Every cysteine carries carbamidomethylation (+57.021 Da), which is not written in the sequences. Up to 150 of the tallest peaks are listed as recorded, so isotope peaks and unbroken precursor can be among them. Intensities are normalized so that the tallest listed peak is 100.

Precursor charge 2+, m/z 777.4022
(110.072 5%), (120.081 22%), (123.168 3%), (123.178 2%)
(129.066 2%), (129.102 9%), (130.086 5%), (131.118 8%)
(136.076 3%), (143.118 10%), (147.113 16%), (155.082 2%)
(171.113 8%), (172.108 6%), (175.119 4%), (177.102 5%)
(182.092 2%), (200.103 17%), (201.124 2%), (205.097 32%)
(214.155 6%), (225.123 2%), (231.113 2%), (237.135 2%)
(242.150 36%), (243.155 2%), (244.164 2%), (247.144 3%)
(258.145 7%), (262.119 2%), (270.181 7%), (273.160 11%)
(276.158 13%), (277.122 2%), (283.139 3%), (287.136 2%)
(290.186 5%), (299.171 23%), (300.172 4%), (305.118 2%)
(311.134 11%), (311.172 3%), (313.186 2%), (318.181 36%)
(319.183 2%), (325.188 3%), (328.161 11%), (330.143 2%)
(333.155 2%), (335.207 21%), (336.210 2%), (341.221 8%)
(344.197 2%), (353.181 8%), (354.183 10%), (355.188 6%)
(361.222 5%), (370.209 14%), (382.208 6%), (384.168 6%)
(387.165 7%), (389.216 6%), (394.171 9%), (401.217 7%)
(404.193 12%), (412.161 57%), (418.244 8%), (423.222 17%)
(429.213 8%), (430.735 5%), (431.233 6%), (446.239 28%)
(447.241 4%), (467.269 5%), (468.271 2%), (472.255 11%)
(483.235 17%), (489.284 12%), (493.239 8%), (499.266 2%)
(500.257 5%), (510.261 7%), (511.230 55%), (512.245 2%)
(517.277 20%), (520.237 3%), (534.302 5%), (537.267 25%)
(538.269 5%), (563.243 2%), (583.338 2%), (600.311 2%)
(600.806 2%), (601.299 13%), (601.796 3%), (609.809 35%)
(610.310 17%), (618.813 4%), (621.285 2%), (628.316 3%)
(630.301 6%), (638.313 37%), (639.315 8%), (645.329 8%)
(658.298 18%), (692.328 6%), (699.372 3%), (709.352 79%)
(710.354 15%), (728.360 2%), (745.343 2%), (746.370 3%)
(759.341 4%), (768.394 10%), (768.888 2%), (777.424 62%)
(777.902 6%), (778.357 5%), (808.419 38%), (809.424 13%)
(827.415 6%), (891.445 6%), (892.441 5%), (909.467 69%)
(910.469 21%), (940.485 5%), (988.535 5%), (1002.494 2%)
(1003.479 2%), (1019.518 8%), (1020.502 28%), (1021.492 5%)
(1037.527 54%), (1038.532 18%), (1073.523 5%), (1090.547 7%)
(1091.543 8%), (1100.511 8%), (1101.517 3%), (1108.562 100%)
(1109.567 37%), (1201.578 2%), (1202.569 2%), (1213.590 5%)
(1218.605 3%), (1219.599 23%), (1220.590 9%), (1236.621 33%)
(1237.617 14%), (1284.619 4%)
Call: FGIQAQTVATNFEK (0.99)
PTMs: none
Formula: C70H108N18O22
Calculated mass: 1552.7886 Da
Mass error: +0.8 ppm
Explained intensity: 65%
Bonds covered: 12 of 13
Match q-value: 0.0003
Neutral mass: 1552.790 Da
Order taken from the database: F1-G2
Matched peaks: 120.08 = immonium F, 129.10 = y(1)-18, 130.09 = y(1)-17, 143.12 = int(GI-28), 147.11 = y(1), 171.11 = int(GI), 172.11 = int(QA-28), 177.10 = a(2), 200.10 = int(QA), 201.12 = int(TV), 205.10 = b(2), 214.16 = int(IQ-28), 242.15 = int(IQ), 243.16 = int(IQ) isotope, 258.15 = y(2)-18, 262.12 = int(NF), 276.16 = y(2), 287.14 = int(ATN), 290.19 = a(3), 299.17 = int(GIQ), 300.17 = int(GIQ) isotope, 313.19 = int(IQA), 318.18 = b(3), 319.18 = b(3) isotope, 328.16 = int(QAQ), 370.21 = int(GIQA), 418.24 = a(4), 423.22 = y(3), 429.21 = b(4)-17, 446.24 = b(4), 447.24 = b(4) isotope, 489.28 = a(5), 499.27 = b(5)-18, 510.26 = y(9)-18^2+, 517.28 = b(5), 520.24 = y(4)-17, 537.27 = y(4), 538.27 = y(4) isotope, 609.81 = y(11)-18^2+, 610.31 = y(11)-18^2+ isotope, 618.81 = y(11)^2+, 621.29 = y(5)-17, 638.31 = y(5), 639.32 = y(5) isotope, 645.33 = b(6), 692.33 = y(6)-17, 709.35 = y(6), 710.35 = y(6) isotope, 768.39 = precursor-18^2+, 808.42 = y(7), 809.42 = y(7) isotope, 909.47 = y(8), 910.47 = y(8) isotope, 1019.52 = y(9)-18, 1020.50 = y(9)-17, 1037.53 = y(9), 1038.53 = y(9) isotope, 1090.55 = y(10)-18, 1091.54 = y(10)-17, 1108.56 = y(10), 1109.57 = y(10) isotope, 1218.61 = y(11)-18, 1219.60 = y(11)-17, 1236.62 = y(11), 1237.62 = y(11) isotope

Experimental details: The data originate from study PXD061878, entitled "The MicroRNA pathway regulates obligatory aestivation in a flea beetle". Taxon: Psylliodes chrysocephalus. Experimental condition: material: whole body, adult females (pool of 4). enzyme=trypsin. For these measurements the instrument was Q Exactive and fragmentation was done by HCD.